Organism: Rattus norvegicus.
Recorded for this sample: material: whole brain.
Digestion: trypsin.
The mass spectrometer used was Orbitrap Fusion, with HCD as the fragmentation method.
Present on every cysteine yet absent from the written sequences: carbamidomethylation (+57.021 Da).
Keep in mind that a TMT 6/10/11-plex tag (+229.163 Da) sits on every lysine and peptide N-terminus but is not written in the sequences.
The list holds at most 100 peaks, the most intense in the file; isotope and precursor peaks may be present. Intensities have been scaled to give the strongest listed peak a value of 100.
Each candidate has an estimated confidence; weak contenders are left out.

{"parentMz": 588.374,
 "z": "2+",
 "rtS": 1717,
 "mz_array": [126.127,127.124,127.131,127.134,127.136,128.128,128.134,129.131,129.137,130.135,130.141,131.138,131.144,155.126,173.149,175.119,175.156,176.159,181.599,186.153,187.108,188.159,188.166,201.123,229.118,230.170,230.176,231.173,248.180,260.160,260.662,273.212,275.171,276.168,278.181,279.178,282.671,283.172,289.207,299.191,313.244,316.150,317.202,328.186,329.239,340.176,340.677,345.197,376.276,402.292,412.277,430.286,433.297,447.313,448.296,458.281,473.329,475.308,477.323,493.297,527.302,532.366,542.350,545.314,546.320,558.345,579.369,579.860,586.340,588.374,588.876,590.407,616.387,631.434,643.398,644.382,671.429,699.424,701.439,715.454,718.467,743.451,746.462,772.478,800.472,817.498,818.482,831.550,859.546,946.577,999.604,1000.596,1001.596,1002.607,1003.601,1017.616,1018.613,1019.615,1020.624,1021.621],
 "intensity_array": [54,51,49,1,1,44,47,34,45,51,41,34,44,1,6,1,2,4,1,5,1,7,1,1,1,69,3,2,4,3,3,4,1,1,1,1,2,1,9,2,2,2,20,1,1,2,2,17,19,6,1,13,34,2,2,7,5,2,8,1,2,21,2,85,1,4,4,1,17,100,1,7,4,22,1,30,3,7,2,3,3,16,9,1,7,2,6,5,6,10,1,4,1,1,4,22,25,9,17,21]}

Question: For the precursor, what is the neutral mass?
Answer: Result 1174.733 Da; calc: (m/z − 1.00728) × 2.

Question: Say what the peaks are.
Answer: y1 (376.276); y2 (433.297); y3 (532.366); y4 (631.434); y5 (746.462); y6 (859.546); b1 (317.202); b2 (430.286); b3 (545.314); b4 (644.382); b5 (743.451); b6 (800.472); b2-H2O (412.277); b3-H2O (527.302); a1 (289.207); a2 (402.292); a4 (616.387); a5 (715.454); a6 (772.478); parent-H2O^2+ (579.369); parent-NH3^2+ (579.860); parent^2+ (588.374); int LD-CO (201.123); int LD (229.118); int LDV (328.186); intact tag (230.170); tag reporter (126.127); tag reporter (127.124); tag reporter (127.131); tag reporter (127.134); tag reporter (127.136); tag reporter (128.128); tag reporter (128.134); tag reporter (129.131); tag reporter (129.137); tag reporter (130.135); tag reporter (130.141); tag reporter (131.138); tag reporter (131.144); intact tag M+1 (231.173); b3 M+1 (546.320); parent^2+ M+1 (588.876)

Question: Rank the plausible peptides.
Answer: SLDVVGK (confidence 99%)

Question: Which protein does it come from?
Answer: 5'-AMP-activated protein kinase catalytic subunit alpha-2 (Prkaa2, Q09137), residues 54 to 60 (other genes whose proteins hold it: 1).

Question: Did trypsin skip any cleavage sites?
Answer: There are none.

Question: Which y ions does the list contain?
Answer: y1, y2, y3, y4, y5 and y6.

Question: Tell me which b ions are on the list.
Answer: b1, b2, b3, b4, b5 and b6.